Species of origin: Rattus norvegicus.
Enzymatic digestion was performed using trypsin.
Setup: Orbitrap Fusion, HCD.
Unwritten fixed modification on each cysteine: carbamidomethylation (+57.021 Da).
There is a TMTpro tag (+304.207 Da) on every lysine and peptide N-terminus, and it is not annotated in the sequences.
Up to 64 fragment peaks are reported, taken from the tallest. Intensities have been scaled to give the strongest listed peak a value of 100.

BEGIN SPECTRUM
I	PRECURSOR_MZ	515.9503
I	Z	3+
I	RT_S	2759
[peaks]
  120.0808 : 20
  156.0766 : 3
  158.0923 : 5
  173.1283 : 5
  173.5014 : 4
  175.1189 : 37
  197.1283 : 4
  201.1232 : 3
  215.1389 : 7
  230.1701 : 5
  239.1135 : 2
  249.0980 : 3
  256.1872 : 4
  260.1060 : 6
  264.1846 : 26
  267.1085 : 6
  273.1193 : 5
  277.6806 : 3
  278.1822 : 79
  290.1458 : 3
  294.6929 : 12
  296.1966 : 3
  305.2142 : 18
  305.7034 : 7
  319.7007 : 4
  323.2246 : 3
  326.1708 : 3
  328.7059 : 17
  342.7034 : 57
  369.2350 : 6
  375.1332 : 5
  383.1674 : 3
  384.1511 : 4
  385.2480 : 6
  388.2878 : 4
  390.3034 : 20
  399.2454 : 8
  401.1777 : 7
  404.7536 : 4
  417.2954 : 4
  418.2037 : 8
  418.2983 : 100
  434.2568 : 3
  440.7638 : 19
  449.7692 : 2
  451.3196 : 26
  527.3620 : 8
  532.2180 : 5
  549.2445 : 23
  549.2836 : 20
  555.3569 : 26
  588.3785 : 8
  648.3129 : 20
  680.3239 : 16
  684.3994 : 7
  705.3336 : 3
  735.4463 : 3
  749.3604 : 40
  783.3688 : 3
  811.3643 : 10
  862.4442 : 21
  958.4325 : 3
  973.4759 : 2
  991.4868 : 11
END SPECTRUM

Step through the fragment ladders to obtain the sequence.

A neutral mass of 1544.829 Da follows from the precursor at m/z 515.9503 with charge 3+.

y ladder, read from the C-terminal end, beginning with water plus a proton (19.018):
y1 175.1189: +156.1011 = R
y2 290.1458: +115.0269 = D
y3 418.2037: +128.0579 = Q
y4 549.2445: +131.0408 = M
y5 648.3129: +99.0684 = V
y6 749.3604: +101.0475 = T
y7 862.4442: +113.0838 = L/I
y8 991.4868: +129.0426 = E
Last y ion to MH+: 554.35 = tentatively H + L/I, after taking off the terminal +304.21, order unknown

We read the b series from the N-terminus, starting from a proton (1.007):
b1 418.2983: +417.2910 = L/I with the terminal +304.21
b2 555.3569: +137.0586 = H
b3 684.3994: +129.0425 = E

The peptide comes out as LHELTVMQDR, calculated mass 1544.831 Da. Telling L from I takes more than these masses.

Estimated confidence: secure, 99%
Fragment annotation:
158.0923 → y1-NH3
173.1283 → int TV-CO
175.1189 → y1
197.1283 → int LT-H2O
201.1232 → int TV
215.1389 → int LT
239.1135 → int HE-CO
249.0980 → int HE-H2O
260.1060 → int MQ
267.1085 → int HE
273.1193 → y2-NH3
278.1822 → b2++
290.1458 → y2
305.2142 → intact tag
342.7034 → b3++
375.1332 → int MQD
390.3034 → a1
399.2454 → b4++
401.1777 → y3-NH3
418.2037 → y3
418.2983 → b1
440.7638 → b5-H2O++
449.7692 → b5++
527.3620 → a2
532.2180 → y4-NH3
549.2445 → y4
555.3569 → b2
648.3129 → y5
684.3994 → b3
749.3604 → y6
862.4442 → y7
973.4759 → y8-H2O
991.4868 → y8